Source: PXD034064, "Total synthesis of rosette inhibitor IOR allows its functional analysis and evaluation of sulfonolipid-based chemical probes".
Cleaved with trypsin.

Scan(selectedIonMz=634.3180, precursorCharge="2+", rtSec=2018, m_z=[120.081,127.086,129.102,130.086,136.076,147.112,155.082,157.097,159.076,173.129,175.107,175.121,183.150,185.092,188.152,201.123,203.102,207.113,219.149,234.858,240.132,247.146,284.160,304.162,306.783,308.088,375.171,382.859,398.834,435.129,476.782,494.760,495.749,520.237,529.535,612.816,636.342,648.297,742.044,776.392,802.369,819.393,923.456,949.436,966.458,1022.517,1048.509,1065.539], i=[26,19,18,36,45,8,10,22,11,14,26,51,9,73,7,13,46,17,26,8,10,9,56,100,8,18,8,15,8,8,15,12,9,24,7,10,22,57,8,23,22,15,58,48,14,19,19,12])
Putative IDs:
* TTVFK[Carbamyl]QTDER: 90%
Chemical formula: C53H86N16O20 | Calculated mass: 1266.6204 Da | Explained intensity: 58% | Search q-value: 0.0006 | Species: Salpingoeca rosetta | Precursor neutral mass: 1266.621 Da
Assignments:
304.162,y2
185.092,b2-H2O
648.297,y5
284.160,b3-H2O
175.121,y1
949.436,y7-NH3
203.102,b2
175.107,a2
120.081,imm F
219.149,int VF-CO
520.237,y4
802.369,y6-NH3
1048.509,y8-NH3
819.393,y6
173.129,int TV-CO
966.458,y7
201.123,int TV
1065.539,y8
247.146,int VF